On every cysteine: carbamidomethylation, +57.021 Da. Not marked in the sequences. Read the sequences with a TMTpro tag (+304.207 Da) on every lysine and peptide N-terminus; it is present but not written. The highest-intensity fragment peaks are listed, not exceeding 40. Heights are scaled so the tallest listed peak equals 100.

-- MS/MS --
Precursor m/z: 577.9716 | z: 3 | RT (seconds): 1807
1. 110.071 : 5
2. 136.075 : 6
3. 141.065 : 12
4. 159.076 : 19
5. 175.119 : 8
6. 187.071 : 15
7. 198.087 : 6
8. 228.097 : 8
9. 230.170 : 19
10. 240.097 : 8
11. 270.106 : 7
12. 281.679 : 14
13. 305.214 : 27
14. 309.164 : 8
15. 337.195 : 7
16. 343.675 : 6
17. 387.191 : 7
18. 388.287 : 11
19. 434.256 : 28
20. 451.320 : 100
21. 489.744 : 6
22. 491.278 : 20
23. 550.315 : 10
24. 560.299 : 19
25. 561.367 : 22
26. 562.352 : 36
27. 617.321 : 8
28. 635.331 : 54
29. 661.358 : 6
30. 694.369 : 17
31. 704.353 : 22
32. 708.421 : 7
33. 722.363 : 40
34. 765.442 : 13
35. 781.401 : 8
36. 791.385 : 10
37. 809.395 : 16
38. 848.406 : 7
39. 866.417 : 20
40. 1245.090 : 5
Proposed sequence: EGSGSSGTGEQK - 0.99
PTMs: only the fixed ones
Error: -0.1 ppm
Explained intensity: 82%
Bonds covered: 9 of 11
Protein: Stress-70 protein, mitochondrial (Hspa9, P38647)
Protein positions: 660-671
Organism: Mus musculus
Precursor neutral mass: 1730.893 Da
Order taken from the database: S3-G4, E10-Q11
Peak identities:
141.07	int GT-H2O
159.08	int GT
187.07	int GE
281.68	y2-NH3++
305.21	intact tag
434.26	b1
451.32	y1
491.28	b2
550.32	a3
560.30	b3-H2O
561.37	y2-H2O
562.35	y2-NH3
617.32	b4-H2O
635.33	b4
694.37	a5
704.35	b5-H2O
708.42	y3
722.36	b5
765.44	y4
781.40	a6
791.39	b6-H2O
809.40	b6
848.41	b7-H2O
866.42	b7

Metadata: Sample origin: Mus musculus. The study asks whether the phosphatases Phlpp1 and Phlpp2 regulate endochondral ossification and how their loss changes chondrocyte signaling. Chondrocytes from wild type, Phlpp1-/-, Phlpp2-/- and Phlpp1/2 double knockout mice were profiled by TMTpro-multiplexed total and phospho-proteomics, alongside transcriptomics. The sample: material: chondrocytes; extract: total protein (unenriched); fraction: 05. Digestion enzyme: trypsin. Analysis was carried out on Orbitrap Fusion Lumos.